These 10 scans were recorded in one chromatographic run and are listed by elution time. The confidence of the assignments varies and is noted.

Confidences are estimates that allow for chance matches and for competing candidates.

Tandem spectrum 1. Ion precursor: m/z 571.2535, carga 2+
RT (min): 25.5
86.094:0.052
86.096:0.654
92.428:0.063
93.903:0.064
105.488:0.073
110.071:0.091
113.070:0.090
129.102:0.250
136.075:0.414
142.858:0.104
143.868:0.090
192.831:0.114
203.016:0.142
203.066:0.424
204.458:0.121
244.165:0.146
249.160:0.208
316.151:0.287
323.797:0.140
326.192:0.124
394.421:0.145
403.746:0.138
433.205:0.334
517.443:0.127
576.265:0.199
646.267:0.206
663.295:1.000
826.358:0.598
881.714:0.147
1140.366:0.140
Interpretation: SDLYSE(me)DNGK - fairly high
Theoretical neutral mass: 1140.4935 Da
Share of listed intensity explained: 65%
Peak identities:
mz,ion
86.096,immonium L/I
129.102,y1-H2O
136.075,immonium Y
203.066,b2
316.151,b3
433.205,y4
576.265,y5
646.267,y6-NH3
663.295,y6
826.358,y7

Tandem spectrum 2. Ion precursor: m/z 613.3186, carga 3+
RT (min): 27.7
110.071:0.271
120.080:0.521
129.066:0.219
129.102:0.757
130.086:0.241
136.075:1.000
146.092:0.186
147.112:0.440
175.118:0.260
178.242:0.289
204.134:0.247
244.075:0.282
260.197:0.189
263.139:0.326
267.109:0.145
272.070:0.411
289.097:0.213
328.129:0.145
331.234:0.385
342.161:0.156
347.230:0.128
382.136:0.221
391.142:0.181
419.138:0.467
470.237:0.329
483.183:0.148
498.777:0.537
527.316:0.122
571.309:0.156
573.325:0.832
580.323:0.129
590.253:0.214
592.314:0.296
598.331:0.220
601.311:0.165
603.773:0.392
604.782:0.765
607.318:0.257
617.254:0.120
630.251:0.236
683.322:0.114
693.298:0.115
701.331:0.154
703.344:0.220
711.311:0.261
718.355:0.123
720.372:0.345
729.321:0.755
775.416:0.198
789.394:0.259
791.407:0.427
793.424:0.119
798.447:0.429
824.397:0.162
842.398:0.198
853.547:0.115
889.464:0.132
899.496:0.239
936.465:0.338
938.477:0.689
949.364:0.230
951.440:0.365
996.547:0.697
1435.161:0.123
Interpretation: unknown

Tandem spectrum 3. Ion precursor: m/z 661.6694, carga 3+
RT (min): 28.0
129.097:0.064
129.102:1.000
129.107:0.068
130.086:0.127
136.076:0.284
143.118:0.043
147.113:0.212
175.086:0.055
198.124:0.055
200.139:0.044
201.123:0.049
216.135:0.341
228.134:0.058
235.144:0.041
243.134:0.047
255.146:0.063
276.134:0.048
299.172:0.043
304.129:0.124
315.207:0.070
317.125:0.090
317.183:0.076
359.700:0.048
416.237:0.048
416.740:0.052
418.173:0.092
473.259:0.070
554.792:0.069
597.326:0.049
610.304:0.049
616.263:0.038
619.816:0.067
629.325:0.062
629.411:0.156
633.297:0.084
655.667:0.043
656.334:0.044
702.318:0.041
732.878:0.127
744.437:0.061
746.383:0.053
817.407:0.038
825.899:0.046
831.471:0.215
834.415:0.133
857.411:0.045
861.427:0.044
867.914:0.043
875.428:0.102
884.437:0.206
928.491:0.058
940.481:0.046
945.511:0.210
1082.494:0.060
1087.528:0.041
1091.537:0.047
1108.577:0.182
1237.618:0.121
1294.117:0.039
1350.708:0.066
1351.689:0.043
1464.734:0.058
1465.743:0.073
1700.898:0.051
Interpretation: SKTW(ox)NLEYNSDNRLVK - medium
Peak identities:
mz,ion
129.102,y1-H2O
130.086,y1-NH3
136.076,immonium Y
147.113,y1
198.124,b2-H2O
200.139,internal NL-CO
216.135,b2
228.134,internal NL
243.134,internal LE
276.134,internal TW(ox)-CO
299.172,b3-H2O
304.129,internal TW(ox)
315.207,y5++
317.125,internal W(ox)N
317.183,b3
416.237,y7++
418.173,internal TW(ox)N
473.259,y8++
554.792,y9++
610.304,y10-H2O++
629.411,y5
633.297,b5
655.667,prec-H2O+++
732.878,y12++
744.437,y6
746.383,b6
831.471,y7
857.411,b7-H2O
875.428,b7
884.437,y14++
928.491,y8-NH3
945.511,y8
1108.577,y9
1237.618,y10
1350.708,y11
1464.734,y12
1465.743,y12 isotope

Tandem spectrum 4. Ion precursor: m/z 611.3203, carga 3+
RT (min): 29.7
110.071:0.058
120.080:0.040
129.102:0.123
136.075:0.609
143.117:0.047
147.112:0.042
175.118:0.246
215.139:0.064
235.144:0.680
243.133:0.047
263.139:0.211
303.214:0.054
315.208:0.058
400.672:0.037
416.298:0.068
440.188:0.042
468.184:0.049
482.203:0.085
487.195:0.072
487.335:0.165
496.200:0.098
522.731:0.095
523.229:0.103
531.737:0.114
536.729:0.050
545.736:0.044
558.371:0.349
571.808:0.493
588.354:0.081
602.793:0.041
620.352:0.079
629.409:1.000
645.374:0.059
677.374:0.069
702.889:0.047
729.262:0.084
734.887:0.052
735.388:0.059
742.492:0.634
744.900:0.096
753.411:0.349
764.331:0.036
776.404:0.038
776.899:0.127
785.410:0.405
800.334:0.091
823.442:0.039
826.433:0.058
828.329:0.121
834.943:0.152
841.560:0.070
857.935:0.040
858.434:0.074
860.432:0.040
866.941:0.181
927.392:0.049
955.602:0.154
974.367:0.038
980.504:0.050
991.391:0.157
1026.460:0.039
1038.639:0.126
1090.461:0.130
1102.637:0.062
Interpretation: VYTDNHM(ox)NVIAAAVK(ac)K - fairly high
Theoretical neutral mass: 1830.9298 Da
Share of listed intensity explained: 75%
Source protein: Tryptophanase (tnaA, E9RK37)
Peak identities:
mz,ion
110.071,immonium H
129.102,y1-H2O
136.075,immonium Y
143.117,immonium K(ac)
147.112,y1
235.144,a2
263.139,b2
315.208,y6++
468.184,internal TDNH
487.195,b8-H2O++
487.335,y4
496.200,b8++
536.729,b9-H2O++
545.736,b9++
558.371,y5
588.354,y11-CH4SO++
620.352,y11++
629.409,y6
645.374,y12-CH4SO++
677.374,y12++
702.889,y13-CH4SO++
734.887,y13++
735.388,y13++ isotope
742.492,y7
753.411,y14-CH4SO++
776.404,y14-H2O++
776.899,y14-NH3++
785.410,y14++
834.943,y15-CH4SO++
841.560,y8
857.935,y15-H2O++
858.434,y15-NH3++
866.941,y15++
955.602,y9
974.367,b8-NH3
991.391,b8
1038.639,y10-CH4SO
1090.461,b9
1102.637,y10

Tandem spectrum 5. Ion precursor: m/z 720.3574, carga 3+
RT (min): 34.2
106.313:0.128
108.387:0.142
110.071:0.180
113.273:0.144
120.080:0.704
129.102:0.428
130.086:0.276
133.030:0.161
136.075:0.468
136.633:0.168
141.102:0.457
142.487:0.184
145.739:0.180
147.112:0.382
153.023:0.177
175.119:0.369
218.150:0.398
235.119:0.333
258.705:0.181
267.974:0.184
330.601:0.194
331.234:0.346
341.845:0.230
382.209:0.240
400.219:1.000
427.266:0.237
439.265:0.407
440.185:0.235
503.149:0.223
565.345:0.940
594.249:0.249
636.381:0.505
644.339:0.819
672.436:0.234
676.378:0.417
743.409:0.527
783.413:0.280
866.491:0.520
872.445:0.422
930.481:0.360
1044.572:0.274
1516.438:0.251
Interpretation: K(cam)DVPFVENDQFM(ox)APHIAK - low or (cam)-KDVPFVENDQFM(ox)APHIAK - very low or KD(cam)VPFVENDQFM(ox)APHIAK - very low
Peak identities for the leading candidate:
mz,ion
110.071,immonium H
120.080,immonium F
129.102,y1-H2O
130.086,y1-NH3
147.112,y1
218.150,y2
235.119,internal PH
331.234,y3
382.209,b3-H2O
400.219,b3
565.345,y5
636.381,y6
644.339,b5
743.409,b6
783.413,y7
866.491,y8-CH4SO
872.445,b7
930.481,y8

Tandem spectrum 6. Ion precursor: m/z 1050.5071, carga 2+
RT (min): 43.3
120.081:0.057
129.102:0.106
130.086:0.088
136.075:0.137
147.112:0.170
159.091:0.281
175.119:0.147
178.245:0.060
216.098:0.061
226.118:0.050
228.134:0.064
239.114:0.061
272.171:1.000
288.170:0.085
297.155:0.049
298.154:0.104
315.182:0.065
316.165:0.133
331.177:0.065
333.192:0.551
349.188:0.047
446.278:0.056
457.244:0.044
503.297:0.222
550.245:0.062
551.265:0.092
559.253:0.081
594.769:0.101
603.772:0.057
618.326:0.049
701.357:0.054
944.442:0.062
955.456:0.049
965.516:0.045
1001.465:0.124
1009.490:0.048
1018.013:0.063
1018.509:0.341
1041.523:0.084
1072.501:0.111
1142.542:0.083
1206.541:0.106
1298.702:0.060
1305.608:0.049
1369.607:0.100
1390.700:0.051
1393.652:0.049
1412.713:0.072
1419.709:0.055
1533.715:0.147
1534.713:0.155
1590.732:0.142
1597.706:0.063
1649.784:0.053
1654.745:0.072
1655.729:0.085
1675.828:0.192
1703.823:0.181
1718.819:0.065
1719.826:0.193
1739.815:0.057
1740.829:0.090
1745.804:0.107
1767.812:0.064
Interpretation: M(ox)SDADRLQTTAYLN(deam)GIWK - fairly high
Theoretical neutral mass: 2098.9994 Da
Share of listed intensity explained: 49%
Source protein: Signal peptide peptidase SppA (sppA, A0AAJ3V9M8)
Peak identities:
mz,ion
129.102,y1-H2O
130.086,y1-NH3
136.075,immonium Y
147.112,y1
159.091,immonium W
315.182,y2-H2O
316.165,y2-NH3
333.192,y2
446.278,y3
503.297,y4
559.253,b10-H2O++
594.769,b11-H2O++
603.772,b11++
618.326,y5
965.516,y8
1018.509,prec-CH4SO++
1142.542,b11-CH4SO
1206.541,b11
1305.608,b12-CH4SO
1369.607,b12
1533.715,b14-CH4SO
1534.713,b14-CH4SO isotope
1590.732,b15-CH4SO
1597.706,b14
1654.745,b15
1703.823,b16-CH4SO
1767.812,b16

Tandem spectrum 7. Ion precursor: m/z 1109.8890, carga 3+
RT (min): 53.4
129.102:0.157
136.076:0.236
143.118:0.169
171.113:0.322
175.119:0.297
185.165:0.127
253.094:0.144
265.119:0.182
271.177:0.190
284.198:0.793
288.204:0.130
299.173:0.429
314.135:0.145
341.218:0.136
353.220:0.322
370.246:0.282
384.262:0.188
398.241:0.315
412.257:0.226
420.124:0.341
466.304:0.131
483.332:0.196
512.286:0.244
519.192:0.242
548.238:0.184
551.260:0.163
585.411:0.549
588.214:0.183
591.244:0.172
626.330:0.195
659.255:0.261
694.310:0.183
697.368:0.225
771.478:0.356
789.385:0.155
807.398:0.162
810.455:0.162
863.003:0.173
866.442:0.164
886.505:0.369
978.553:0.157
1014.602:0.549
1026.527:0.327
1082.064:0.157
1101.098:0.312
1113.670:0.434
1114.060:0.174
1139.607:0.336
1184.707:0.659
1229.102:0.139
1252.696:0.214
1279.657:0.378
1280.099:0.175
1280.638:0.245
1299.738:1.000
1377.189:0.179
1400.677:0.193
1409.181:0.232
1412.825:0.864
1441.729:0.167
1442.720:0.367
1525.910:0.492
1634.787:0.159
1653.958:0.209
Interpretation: GLIVGAPTYNN(deam)GLYHEM(ox)EVLLSEIANHDIK - medium or GLIVGAPTYN(deam)NGLYHEM(ox)EVLLSEIANHDIK - very low
Peak identities for the leading candidate:
mz,ion
129.102,y1-H2O
136.076,immonium Y
143.118,a2
171.113,b2
284.198,b3
299.173,internal IAN
341.218,internal IVGA
512.286,y4
591.244,internal PTYNN(deam)
626.330,y5
697.368,y6
810.455,y7
1026.527,y9
1082.064,y19-CH4SO++
1114.060,y19++
1139.607,y10
1252.696,y11
1377.189,y24-CH4SO++
1400.677,y24-NH3++
1409.181,y24++

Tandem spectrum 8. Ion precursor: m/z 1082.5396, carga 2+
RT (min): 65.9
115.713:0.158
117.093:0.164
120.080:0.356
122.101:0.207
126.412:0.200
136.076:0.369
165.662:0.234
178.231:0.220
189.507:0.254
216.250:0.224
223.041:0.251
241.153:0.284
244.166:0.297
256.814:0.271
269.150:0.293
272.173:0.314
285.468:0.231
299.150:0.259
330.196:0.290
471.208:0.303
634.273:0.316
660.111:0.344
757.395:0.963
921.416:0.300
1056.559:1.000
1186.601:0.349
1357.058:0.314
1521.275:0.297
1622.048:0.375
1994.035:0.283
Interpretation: (+26)-ELSDYFDLVWLPQSAQAR - low
Peak identities:
mz,ion
120.080,immonium F
136.076,immonium Y
241.153,a2
269.150,b2
471.208,b4
634.273,b5
757.395,y7
1056.559,y9

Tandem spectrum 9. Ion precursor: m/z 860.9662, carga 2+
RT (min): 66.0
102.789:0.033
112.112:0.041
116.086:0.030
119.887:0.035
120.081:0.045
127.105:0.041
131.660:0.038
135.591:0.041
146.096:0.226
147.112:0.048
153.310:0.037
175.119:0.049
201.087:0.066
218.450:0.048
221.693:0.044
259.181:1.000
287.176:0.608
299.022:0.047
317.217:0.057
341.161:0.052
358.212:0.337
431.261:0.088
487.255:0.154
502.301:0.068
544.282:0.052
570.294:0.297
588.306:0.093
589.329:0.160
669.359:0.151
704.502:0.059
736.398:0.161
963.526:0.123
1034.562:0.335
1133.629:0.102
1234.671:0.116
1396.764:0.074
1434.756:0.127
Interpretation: (+26)-LFAETVANIFSANGIK - medium
Peak identities:
mz,ion
112.112,a1
120.081,immonium F
147.112,y1
201.087,internal AE
259.181,a2
287.176,b2
317.217,y3
358.212,b3
431.261,y4
487.255,b4
502.301,y5
570.294,b5-H2O
588.306,b5
589.329,y6
669.359,b6-H2O
736.398,y7
963.526,y9
1034.562,y10
1133.629,y11
1234.671,y12
1434.756,y14

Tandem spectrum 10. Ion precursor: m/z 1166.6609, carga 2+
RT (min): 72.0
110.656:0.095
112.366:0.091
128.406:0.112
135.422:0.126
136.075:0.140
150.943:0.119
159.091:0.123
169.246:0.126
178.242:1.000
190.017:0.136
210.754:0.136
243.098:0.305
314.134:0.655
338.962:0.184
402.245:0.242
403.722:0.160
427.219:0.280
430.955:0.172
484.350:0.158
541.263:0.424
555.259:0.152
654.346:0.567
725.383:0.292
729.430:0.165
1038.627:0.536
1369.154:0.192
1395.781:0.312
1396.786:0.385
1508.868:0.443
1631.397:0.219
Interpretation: (+26)-SEALNLAVIDELPLVVIDVQR - fairly high
Theoretical neutral mass: 2331.3050 Da
Share of listed intensity explained: 57%
Peak identities:
mz,ion
243.098,b2
314.134,b3
402.245,y3
427.219,b4
541.263,b5
654.346,b6
725.383,b7
729.430,y6
1038.627,y9
1395.781,y12
1396.786,y12 isotope
1508.868,y13

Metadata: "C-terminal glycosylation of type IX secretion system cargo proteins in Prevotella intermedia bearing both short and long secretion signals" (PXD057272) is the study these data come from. In terms of species, the sample is from Prevotella intermedia ATCC 25611 = DSM 20706. Sample details: strain: ATCC 25611; medium: brain-heart infusion and tryptic soy broth with hemin, vitamin K and cysteine; time: 24 h growth. Proteins were subjected to digestion with trypsin. Mass spectrometer: Orbitrap Fusion Lumos.